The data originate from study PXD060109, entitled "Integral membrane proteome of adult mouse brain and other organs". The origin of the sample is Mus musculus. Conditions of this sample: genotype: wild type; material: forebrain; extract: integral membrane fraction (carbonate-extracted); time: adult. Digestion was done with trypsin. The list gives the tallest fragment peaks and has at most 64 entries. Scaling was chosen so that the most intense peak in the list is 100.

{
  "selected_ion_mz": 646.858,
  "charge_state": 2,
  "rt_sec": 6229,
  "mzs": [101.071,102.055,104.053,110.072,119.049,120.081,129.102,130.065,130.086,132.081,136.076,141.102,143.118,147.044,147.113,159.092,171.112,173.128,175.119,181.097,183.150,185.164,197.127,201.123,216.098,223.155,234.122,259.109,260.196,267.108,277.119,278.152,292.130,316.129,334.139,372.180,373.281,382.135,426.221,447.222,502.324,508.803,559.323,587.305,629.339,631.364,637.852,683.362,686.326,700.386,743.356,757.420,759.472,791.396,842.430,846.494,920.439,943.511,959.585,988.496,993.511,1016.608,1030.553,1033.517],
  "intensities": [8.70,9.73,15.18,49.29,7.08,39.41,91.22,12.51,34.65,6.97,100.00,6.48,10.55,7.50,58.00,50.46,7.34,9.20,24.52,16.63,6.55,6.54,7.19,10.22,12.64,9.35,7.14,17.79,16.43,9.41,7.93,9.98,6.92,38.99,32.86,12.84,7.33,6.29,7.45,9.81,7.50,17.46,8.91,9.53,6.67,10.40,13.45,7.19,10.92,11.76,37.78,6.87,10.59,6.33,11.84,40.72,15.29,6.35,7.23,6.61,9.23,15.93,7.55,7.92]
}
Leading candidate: (fo)-FTGLSKEELLK (likely, 75%); or FT(fo)GLSKEELLK (long shot, 5%)
The doubt is over which residue is modified.
Taxon: Mus musculus
Fragment matches, assuming the first:
147.113: y1
260.196: y2
373.281: y3
502.324: y4
631.364: y5
759.472: y6
846.494: y7
959.585: y8
1016.608: y9
508.803: y9^2
559.323: y10^2
277.119: b2
334.139: b3
447.222: b4
791.396: b7
920.439: b8
1033.517: b9
129.102: y1-H2O
130.086: y1-NH3
259.109: b2-H2O
316.129: b3-H2O
637.852: precursor-H2O^2
372.180: int. EEL
102.055: immonium E
120.081: immonium F